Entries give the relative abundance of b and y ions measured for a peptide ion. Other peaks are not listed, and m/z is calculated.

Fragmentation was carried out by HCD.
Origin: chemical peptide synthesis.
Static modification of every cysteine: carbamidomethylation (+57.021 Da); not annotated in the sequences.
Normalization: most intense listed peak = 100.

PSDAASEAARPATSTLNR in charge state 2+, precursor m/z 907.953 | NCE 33
175.1190 [32] [y1],
289.1619 [5] [y2],
300.1190 [20] [b3],
371.1561 [16] [b4],
442.1932 [10] [b5],
579.3229 [24] [y11++],
643.8442 [3] [y12++],
658.2679 [5] [b7],
687.3602 [4] [y13++],
729.3050 [3] [b8],
758.3973 [100] [y15++],
815.9108 [8] [y16++],
859.4632 [44] [y8],
956.4432 [21] [b10],
1157.6385 [5] [y11],
1413.6605 [3] [b15],
1640.7875 [10] [b17]

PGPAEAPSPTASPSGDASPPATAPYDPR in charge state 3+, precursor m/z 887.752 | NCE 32
155.0815 [3] [b2],
175.1190 [8] [y1],
252.1343 [2] [b3],
272.1717 [100] [y2],
323.1714 [5] [b4],
359.6796 [1] [y6++],
387.1987 [1] [y3],
452.2140 [3] [b5],
494.2484 [1] [y9++],
523.2511 [10] [b6],
542.7747 [6] [y10++],
586.2908 [1] [y11++],
620.3038 [1] [b7],
647.3148 [8] [y5],
707.3359 [3] [b8],
707.8335 [1] [y14++],
718.3519 [3] [y6],
751.3495 [1] [y15++],
799.8759 [1] [y16++],
804.3887 [1] [b9],
819.3995 [3] [y7],
878.9105 [1] [y18++],
890.4366 [1] [y8],
905.4363 [2] [b10],
929.4343 [1] [y19++],
976.4734 [3] [b11],
987.4894 [7] [y9],
1063.5055 [7] [b12],
1084.5422 [13] [y10],
1171.5742 [3] [y11],
1242.6113 [1] [y12],
1247.5902 [1] [b14],
1414.6598 [1] [y14],
1419.6387 [1] [b16],
1577.7078 [1] [b18],
1598.7445 [1] [y16]

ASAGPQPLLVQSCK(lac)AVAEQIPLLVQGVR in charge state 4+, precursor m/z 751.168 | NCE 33
159.0764 [2] [b2],
175.1190 [7] [y1],
287.1350 [2] [b4],
331.2088 [5] [y3],
441.2820 [23] [y8++],
459.2674 [8] [y4],
497.8240 [1] [y9++],
512.2463 [10] [b6],
558.3358 [15] [y5],
609.2991 [1] [b7],
671.4199 [21] [y6],
722.3832 [7] [b8],
784.5040 [12] [y7],
835.4672 [10] [b9],
881.5567 [100] [y8],
934.5356 [8] [b10],
994.6407 [7] [y9],
1062.5942 [4] [b11],
1122.6993 [3] [y10],
1149.6262 [2] [b12],
1251.7419 [2] [y11],
1322.7791 [3] [y12],
1421.8475 [1] [y13]

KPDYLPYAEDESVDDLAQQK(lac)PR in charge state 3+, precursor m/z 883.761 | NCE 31
175.1190 [40] [y1],
226.1550 [1] [b2],
272.1717 [100] [y2],
341.1819 [2] [b3],
472.2878 [24] [y3],
504.2453 [10] [b4],
539.2662 [30] [b9++],
600.3464 [17] [y4],
617.3293 [49] [b5],
728.4050 [28] [y5],
754.3512 [10] [b13++],
799.4421 [30] [y6],
851.4000 [39] [y14++],
877.4454 [10] [b7],
886.9185 [3] [y15++],
912.5261 [7] [y7],
948.4825 [9] [b8],
961.4387 [1] [b17++],
1016.9766 [4] [y17++],
1027.5531 [11] [y8],
1073.5186 [2] [y18++],
1142.5801 [9] [y9],
1189.5553 [3] [b20++],
1192.5521 [3] [b10],
1241.6484 [2] [y10],
1321.5947 [2] [b11],
1328.6804 [5] [y11],
1408.6267 [2] [b12],
1737.7490 [2] [b15]